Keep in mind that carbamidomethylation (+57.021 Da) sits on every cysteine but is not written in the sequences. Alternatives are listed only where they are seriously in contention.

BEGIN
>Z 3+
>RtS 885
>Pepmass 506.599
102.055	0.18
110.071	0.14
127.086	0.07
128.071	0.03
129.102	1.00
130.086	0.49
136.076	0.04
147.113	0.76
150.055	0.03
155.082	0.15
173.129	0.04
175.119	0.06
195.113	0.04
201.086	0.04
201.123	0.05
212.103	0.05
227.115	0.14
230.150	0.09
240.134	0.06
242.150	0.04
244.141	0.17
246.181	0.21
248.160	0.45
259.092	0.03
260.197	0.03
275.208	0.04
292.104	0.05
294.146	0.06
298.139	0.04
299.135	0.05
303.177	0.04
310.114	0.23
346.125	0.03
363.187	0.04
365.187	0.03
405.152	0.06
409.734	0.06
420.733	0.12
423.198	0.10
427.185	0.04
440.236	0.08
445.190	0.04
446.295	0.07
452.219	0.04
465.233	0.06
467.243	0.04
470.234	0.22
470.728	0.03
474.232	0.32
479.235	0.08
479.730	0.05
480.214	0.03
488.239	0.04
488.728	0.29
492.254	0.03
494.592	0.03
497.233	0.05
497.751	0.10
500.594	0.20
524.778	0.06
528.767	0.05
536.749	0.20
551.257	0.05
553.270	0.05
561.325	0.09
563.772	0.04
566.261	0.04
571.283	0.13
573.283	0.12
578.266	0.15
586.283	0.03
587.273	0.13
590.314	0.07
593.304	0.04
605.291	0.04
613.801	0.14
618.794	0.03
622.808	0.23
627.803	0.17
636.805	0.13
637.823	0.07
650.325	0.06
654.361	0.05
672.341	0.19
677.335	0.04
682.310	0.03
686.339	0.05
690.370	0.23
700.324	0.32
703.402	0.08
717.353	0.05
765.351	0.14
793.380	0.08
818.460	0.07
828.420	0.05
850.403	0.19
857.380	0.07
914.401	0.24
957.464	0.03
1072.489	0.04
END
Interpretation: SRPETEKEDTVVK
Est. probability: 99%
Runners-up: none close
Monoisotopic mass: 1516.7733 Da
Matched intensity: 51%
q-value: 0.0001
Observed mass: 1516.775 Da
Fragment matches:
m/z 102.055: immonium E
m/z 129.102: y(1)-18
m/z 130.086: y(1)-17
m/z 147.113: y(1)
m/z 173.129: y(3)(2+)
m/z 201.123: TV internal
m/z 227.115: b(2)-17
m/z 244.141: b(2)
m/z 246.181: y(2)
m/z 346.125: EDT internal
m/z 409.734: y(7)(2+)
m/z 445.190: EDTV internal
m/z 446.295: y(4)
m/z 470.234: b(4)
m/z 479.235: b(8)(2+)
m/z 500.594: parent-18(3+)
m/z 524.778: y(9)(2+)
m/z 536.749: b(9)(2+)
m/z 553.270: b(5)-18
m/z 561.325: y(5)
m/z 571.283: b(5)
m/z 578.266: b(10)-18(2+)
m/z 587.273: b(10)(2+)
m/z 627.803: b(11)-18(2+)
m/z 636.805: b(11)(2+)
m/z 637.823: y(11)(2+)
m/z 677.335: b(12)-18(2+)
m/z 682.310: b(6)-18
m/z 686.339: b(12)(2+)
m/z 690.370: y(6)
m/z 700.324: b(6)
m/z 818.460: y(7)
m/z 828.420: b(7)
m/z 957.464: b(8)
m/z 1072.489: b(9)

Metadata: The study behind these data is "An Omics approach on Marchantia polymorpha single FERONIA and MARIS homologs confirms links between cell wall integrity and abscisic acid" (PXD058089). The sample is from Marchantia polymorpha. Sample details: run type: fraction series; material: thallus with rhizoids; pooled conditions: Tak-1, Tak-2, Mpfer-1, Mpmri-1; extract: strong cation exchange fractionation; fraction: SCX fraction 7. The enzyme used for digestion was trypsin. MS instrument: Q Exactive Plus | fragmentation: HCD.